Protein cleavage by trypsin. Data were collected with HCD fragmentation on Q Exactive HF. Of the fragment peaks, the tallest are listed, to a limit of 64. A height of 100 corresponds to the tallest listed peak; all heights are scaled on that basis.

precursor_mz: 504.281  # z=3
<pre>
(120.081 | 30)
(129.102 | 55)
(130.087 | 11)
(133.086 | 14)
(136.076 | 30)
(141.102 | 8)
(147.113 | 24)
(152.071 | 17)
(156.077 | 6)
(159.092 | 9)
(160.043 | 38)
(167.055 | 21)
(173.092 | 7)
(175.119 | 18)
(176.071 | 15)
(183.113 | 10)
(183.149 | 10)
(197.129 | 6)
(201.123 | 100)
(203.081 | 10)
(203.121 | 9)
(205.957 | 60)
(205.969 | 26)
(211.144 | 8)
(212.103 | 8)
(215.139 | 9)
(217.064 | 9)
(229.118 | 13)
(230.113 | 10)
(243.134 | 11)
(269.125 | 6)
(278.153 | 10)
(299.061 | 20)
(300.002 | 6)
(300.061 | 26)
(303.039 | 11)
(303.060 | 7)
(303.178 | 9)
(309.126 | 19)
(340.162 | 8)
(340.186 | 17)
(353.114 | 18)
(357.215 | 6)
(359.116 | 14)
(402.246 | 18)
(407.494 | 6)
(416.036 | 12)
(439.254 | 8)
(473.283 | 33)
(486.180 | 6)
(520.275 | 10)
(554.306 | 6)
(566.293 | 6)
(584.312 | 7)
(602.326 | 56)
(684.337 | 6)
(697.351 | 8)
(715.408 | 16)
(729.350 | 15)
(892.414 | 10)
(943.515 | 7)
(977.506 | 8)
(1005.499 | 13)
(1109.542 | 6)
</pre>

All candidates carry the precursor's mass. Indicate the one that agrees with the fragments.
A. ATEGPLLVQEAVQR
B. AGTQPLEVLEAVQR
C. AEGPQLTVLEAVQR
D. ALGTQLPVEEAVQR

(B)
Matched fragment ions of the b and y series: 6 for A, 9 for B, 7 for C and 5 for D.

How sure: high, 99%
Peak assignments: 602.33 y5; 473.28 y4; 175.12 y1; 402.25 y3; 715.41 y6; 230.11 b3; 303.18 y2; 697.35 b7; 340.16 b4-H2O; 212.10 b3-H2O; 584.31 y5-H2O; 943.52 y8